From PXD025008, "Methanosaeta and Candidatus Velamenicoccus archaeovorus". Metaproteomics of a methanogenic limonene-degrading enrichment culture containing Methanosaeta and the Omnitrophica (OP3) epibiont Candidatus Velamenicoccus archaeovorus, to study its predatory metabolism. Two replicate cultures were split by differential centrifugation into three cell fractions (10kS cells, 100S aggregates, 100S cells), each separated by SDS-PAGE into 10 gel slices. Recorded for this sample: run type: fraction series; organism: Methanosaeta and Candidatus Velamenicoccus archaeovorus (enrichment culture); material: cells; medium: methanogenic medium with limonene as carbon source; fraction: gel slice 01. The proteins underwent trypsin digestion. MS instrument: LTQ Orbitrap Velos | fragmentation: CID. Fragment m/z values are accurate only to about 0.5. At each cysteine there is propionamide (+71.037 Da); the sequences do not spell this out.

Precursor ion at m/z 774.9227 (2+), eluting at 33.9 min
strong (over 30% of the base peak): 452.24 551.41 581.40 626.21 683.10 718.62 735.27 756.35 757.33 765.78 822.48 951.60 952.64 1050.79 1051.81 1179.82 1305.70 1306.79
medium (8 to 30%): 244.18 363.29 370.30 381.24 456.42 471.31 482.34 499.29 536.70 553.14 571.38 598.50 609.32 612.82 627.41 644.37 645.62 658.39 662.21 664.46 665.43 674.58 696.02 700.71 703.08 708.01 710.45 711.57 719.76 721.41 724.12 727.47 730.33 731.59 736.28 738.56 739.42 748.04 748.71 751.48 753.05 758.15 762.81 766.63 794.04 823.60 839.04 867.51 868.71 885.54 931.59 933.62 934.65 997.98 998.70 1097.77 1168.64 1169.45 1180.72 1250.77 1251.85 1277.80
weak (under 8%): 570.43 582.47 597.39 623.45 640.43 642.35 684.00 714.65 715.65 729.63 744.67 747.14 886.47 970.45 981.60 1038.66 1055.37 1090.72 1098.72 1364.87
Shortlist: {"IANAEVESALVAHPK": "99%"}
Modifications: none
Error: +0.1 ppm
Neutral mass: 1547.831 Da
Residues the ladder does not order: S8-A9, P14-K15
Peak labels:
244.18 → y2
363.29 → y3-H2O
370.30 → b4
381.24 → y3
452.24 → y4
471.31 → a5
482.34 → b5-NH3
499.29 → b5
551.41 → y5
570.43 → a6
581.40 → b6-NH3 or y11-H2O^2
598.50 → b6
626.21 → y12^2
664.46 → y6
683.10 → y13^2
718.62 → y14^2
727.47 → b7
765.78 → prec-H2O^2
822.48 → y8
823.60 → y8 iso1
867.51 → b9-H2O
885.54 → b9
886.47 → b9 iso1
951.60 → y9
952.64 → y9 iso1
981.60 → b10-NH3
998.70 → b10
1050.79 → y10
1051.81 → y10 iso1
1097.77 → b11
1098.72 → b11 iso1
1168.64 → b12
1169.45 → b12 iso1
1179.82 → y11
1180.72 → y11 iso1
1250.77 → y12
1251.85 → y12 iso1
1305.70 → b13
1306.79 → b13 iso1
1364.87 → y13